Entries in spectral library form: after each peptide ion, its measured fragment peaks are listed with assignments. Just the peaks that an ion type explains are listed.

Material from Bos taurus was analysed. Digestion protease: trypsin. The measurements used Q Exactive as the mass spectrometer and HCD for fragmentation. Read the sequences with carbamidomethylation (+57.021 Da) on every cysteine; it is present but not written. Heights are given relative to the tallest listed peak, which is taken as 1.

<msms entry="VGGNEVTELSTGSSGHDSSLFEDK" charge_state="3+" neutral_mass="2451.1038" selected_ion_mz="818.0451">
<m_z>147.113 157.097 229.094 262.140 328.160 373.171 391.186 440.172 457.205 538.257 539.248 556.271 777.338 833.876 834.380 898.395 940.426 948.926 949.428 989.458 998.454 1062.977 1177.025 1177.519</m_z>
<RelativeIntensity>0.32 0.16 0.13 0.35 0.14 0.13 0.13 0.27 0.24 0.12 0.16 0.13 0.33 0.26 0.32 0.14 0.30 0.59 1.00 0.23 0.36 0.14 0.12 0.24</RelativeIntensity>
<annotation>"y1" "b2" "int GGN" "y2" "b4" "y3-H2O" "y3" "b5-NH3" "b5" "y4" "y9²⁺" "b6" "y15²⁺" "y16²⁺" "y16²⁺ isotope" "y17²⁺" "y8" "y18²⁺" "b20-NH3²⁺" "y19-H2O²⁺" "y19²⁺" "y20²⁺" "y23²⁺" "y23²⁺ isotope"</annotation>
</msms>
Estimated confidence: almost certain, 99%

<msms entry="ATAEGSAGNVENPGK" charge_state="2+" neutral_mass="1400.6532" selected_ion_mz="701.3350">
<m_z>145.098 155.082 173.093 201.087 204.134 226.120 301.188 415.232 544.276 643.346 814.408 885.446 972.477 1029.503 1140.532 1229.597</m_z>
<RelativeIntensity>0.21 0.43 0.40 0.29 0.21 0.72 0.98 0.55 0.35 0.20 0.71 0.64 0.33 1.00 0.17 0.26</RelativeIntensity>
<annotation>"a2" "b2-H2O" "b2" "int AE" "y2" "b3-H2O" "y3" "y4" "y5" "y6" "y8" "y9" "y10" "y11" "y12-H2O" "y13"</annotation>
</msms>
Estimated confidence: almost certain, 99%

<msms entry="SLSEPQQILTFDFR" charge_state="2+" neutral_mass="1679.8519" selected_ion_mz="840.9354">
<m_z>173.128 175.119 201.123 270.145 322.187 354.176 399.183 437.215 584.275 624.307 632.839 685.328 798.416 911.490 1039.559 1264.672</m_z>
<RelativeIntensity>0.58 0.33 0.52 0.24 0.62 0.23 0.15 0.16 0.16 0.22 0.65 0.36 0.54 0.28 0.45 1.00</RelativeIntensity>
<annotation>"a2" "y1" "b2" "b3-H2O" "y2" "int PQQ" "b4-H2O" "y3" "y4" "b6-H2O" "y10²⁺" "y5" "y6" "y7" "y8" "y10"</annotation>
</msms>
Estimated confidence: almost certain, 99%

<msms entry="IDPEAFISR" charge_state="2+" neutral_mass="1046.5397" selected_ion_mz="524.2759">
<m_z>175.119 201.123 229.117 298.140 375.234 410.221 508.244 522.304 593.342 722.384 819.439 934.468</m_z>
<RelativeIntensity>0.16 0.62 0.23 0.08 0.07 1.00 0.10 0.15 0.59 0.36 0.69 0.10</RelativeIntensity>
<annotation>"y1" "a2" "b2" "int PEA" "y3" "y7²⁺" "b5-H2O" "y4" "y5" "y6" "y7" "y8"</annotation>
</msms>
Estimated confidence: almost certain, 99%